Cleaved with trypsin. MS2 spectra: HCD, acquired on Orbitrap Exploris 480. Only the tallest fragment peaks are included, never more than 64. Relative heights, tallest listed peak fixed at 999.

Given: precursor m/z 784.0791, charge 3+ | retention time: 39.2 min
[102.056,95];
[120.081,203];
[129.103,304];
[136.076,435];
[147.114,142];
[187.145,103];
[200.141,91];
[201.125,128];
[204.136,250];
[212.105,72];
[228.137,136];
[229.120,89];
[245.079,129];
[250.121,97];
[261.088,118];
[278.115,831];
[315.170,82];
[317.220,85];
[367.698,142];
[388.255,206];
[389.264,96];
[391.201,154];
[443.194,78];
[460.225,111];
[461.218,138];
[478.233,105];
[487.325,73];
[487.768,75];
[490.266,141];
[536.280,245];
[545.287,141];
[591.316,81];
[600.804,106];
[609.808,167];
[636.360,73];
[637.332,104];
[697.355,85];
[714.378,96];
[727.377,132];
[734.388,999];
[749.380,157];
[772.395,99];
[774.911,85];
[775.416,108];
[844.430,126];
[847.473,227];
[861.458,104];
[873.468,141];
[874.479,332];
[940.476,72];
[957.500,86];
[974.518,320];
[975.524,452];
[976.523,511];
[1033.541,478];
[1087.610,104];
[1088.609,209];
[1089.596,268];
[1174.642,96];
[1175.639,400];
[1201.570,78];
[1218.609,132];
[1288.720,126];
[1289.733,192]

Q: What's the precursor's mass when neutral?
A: M = (m/z − 1.00728) × 3 = 2349.215 Da.

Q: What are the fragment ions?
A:
| m/z | ion |
|---|---|
| 147.114 | y1 |
| 490.266 | y4 |
| 637.332 | y5 |
| 734.388 | y6 |
| 367.698 | y6^2+ |
| 847.473 | y7 |
| 976.523 | y8 |
| 1033.541 | y9 |
| 714.378 | b7 |
| 861.458 | b8 |
| 487.768 | b9^2+ |
| 545.287 | b10^2+ |
| 1218.609 | b11 |
| 609.808 | b11^2+ |
| 129.103 | y1-H2O |
| 697.355 | b7-NH3 |
| 844.430 | b8-NH3 |
| 536.280 | b10-H2O^2+ |
| 600.804 | b11-H2O^2+ |
| 315.170 | internal ADK |
| 460.225 | internal PFSQ |
| 102.056 | immonium E |
| 120.081 | immonium F |

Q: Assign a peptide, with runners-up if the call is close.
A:
#1 QADKGTLFLDEVGELPFSQQK	90%
Probably co-isolated: YNLSLTGDDVVALGK, 2+, precursor 782.92. Ions: y2 204.136, b2 278.115, y3 317.220, y4 388.255, b3 391.201, b4 478.233, y5 487.325, b5 591.316, y9 873.468, y10 974.518, y11 1087.610, y12 1174.642